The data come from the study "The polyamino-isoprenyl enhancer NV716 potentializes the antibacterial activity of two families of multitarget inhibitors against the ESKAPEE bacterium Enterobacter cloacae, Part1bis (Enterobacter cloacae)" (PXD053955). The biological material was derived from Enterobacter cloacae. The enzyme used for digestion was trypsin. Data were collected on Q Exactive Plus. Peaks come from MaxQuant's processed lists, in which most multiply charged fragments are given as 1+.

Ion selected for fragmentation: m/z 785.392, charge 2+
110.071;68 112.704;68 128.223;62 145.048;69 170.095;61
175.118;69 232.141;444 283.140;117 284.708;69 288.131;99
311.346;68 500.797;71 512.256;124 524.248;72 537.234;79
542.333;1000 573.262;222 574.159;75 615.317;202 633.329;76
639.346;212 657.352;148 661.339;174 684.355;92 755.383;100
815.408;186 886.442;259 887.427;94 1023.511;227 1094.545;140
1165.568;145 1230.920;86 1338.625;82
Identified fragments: 175.118 y(1) +R, 232.141 y(2) +G, 573.262 y(5) +PED, 815.408 y(8) +GGK, 886.442 y(9) +A, 1023.511 y(10) +H, 512.256 y(10)++, 1094.545 y(11) +A, 1165.568 y(12) +A, 661.339 y(14)++ +GV, 684.355 b(7), 755.383 b(8) +A, 1338.625 b(14), 288.131 b(3)-H2O, 110.071 imm H
Sequence: FTGVAAHAGGKPEDGR
Posterior probability: 0.99
Elemental formula: C67H104N22O22
Calculated monoisotopic mass: 1568.7696 Da
Share of listed intensity explained: 48%
Bonds covered: 9 of 15
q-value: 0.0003
Precursor neutral mass: 1568.769 Da
Residues whose order the peaks leave open: F1-T2, G3-V4, G9-K11, P12-D14